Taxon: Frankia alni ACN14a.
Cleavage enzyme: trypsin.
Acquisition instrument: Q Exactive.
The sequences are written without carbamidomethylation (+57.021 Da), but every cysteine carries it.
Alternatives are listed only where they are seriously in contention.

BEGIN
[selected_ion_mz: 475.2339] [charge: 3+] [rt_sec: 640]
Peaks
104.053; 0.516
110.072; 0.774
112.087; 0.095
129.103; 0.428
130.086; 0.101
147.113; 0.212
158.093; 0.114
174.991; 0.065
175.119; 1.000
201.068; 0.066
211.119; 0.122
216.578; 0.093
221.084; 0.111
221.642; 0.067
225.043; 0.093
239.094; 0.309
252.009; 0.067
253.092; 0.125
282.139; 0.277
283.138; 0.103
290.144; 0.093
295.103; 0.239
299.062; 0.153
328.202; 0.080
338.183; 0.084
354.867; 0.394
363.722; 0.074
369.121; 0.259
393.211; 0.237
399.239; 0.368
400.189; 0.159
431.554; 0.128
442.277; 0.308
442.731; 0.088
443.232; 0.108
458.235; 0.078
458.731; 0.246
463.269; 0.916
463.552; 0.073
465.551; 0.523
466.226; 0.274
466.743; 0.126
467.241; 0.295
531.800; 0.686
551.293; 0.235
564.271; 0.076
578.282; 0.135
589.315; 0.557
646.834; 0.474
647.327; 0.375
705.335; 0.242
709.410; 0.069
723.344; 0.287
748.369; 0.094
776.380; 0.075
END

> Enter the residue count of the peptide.
Residues: 13.

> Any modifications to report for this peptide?
Negative.

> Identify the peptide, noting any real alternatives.
MDDHQAAGRPAVR (secure, 99%)

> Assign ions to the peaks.
104.053 -> immonium M, 110.072 -> immonium H, 112.087 -> immonium R-NH3, 158.093 -> y1-NH3, 175.119 -> y1, 221.642 -> y4²⁺, 253.092 -> internal DH, 328.202 -> y6²⁺, 354.867 -> y10³⁺, 363.722 -> y7²⁺, 393.211 -> y11³⁺, 399.239 -> y8²⁺, 431.554 -> y12³⁺, 442.277 -> y4, 463.269 -> y9²⁺, 531.800 -> y10²⁺, 589.315 -> y11²⁺, 709.410 -> y7-NH3